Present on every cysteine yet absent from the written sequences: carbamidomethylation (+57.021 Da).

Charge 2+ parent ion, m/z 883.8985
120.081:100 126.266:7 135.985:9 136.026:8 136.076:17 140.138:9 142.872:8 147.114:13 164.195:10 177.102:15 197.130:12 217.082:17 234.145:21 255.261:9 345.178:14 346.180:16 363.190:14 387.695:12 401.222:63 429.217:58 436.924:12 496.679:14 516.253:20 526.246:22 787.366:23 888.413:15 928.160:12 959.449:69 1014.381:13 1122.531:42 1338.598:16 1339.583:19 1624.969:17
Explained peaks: y1 (147.114), y2 (234.145), y3 (363.190), y4 (526.246), y6 (787.366), y7 (888.413), y8 (959.449), y9 (1122.531), y11 (1338.598), b4 (429.217), b5 (516.253), y3-H2O (345.178), a2 (197.130), a4 (401.222), SE internal (217.082), F immonium (120.081), Y immonium (136.076)
Matches:
#1 [Gln->pyro-Glu]-QIGFSEYATNFYESK, 0.99
Modified residues: cyclisation to pyroglutamate on the N-terminus | Chemical formula: C82H111N17O27 | Calculated mass: 1765.7835 Da | Error: -0.6 ppm | Matched intensity: 74% | Bonds covered: 10 of 14 | Source protein: ADP-ribosyl cyclase/cyclic ADP-ribose hydrolase (LOC113505767, A0A7E5WU66) | Species: Trichoplusia ni

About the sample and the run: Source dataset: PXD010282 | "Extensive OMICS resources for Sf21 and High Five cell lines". The study's record names Spodoptera frugiperda and Trichoplusia ni. The sample: strain: High Five; material: cells; extract: tryptic peptides, high pH reversed-phase prefractionated; method: MaxQuant Andromeda peak list, HCD FTMS. The protein sample was treated with trypsin for digestion. The software merged each recognised isotope cluster into one peak at charge 1.